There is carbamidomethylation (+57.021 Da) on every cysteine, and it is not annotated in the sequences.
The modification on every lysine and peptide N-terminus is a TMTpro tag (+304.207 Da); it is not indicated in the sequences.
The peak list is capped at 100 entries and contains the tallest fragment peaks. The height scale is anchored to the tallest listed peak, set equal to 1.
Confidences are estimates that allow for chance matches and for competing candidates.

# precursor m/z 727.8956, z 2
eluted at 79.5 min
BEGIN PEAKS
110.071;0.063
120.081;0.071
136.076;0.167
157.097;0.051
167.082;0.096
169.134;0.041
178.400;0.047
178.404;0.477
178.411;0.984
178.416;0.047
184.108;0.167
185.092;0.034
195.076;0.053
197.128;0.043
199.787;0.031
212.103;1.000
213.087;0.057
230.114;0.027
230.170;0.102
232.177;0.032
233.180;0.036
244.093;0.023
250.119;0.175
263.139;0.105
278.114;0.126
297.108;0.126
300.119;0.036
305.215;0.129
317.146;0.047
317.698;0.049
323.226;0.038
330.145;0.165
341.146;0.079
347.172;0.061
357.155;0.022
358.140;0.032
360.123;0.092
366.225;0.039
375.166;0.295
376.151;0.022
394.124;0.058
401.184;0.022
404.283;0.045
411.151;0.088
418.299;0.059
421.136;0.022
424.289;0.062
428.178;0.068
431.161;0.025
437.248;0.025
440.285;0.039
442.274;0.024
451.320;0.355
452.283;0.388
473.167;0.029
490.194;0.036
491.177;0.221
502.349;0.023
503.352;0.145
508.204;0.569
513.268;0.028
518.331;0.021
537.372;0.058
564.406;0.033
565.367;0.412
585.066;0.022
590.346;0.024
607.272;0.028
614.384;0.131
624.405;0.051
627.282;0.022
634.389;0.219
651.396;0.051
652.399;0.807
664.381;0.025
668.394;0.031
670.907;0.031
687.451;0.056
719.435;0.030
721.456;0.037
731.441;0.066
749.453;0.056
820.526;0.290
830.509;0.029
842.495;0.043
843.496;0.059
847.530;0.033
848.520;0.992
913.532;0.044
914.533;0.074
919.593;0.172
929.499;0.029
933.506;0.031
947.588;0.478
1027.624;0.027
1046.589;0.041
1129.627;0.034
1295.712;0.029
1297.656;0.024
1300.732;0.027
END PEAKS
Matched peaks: 120.081 immonium F, 136.076 immonium Y, 157.097 int. SP-CO, 167.082 int. SP-H2O, 169.134 int. PV-CO, 184.108 int. PN-CO, 185.092 int. SP, 197.128 int. PV, 212.103 int. PN, 250.119 int. NY-CO, 278.114 int. NY, 297.108 y2, 305.215 cleaved tag, 375.166 int. PNY, 394.124 y3-NH3, 411.151 y3, 424.289 a1, 452.283 b1, 490.194 y4-H2O, 491.177 y4-NH3, 508.204 y4, 537.372 a2, 565.367 b2, 607.272 y5, 624.405 a3, 634.389 b3-H2O, 652.399 b3, 721.456 a4, 731.441 b4-H2O, 749.453 b4, 820.526 a5, 830.509 b5-H2O, 848.520 b5, 919.593 a6, 947.588 b6
Proposed sequence: FLSPVVPNYD (99%)
Chemical formula: C63[13C]7H104N12[15N]2O19
Calculated monoisotopic mass: 1453.7778 Da
Error: -0.8 ppm
Share of listed intensity explained: 62%
Backbone bonds with an ion: 8 of 9
Stretches of unproven order: Y9-D10

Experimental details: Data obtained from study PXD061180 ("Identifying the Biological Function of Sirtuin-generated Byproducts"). The biological source of the sample is Homo sapiens. Sample details: strain: HCT116; material: cell lysate; extract: soluble fraction after 48-58 °C heat gradient; multiplexed treatments: water control, O-acetyl-ADP-ribose, ADP-ribose, nicotinamide, NAD, AMP (1 mM each). The peptides result from digestion with trypsin. Spectra were recorded on Orbitrap Fusion Lumos using HCD fragmentation.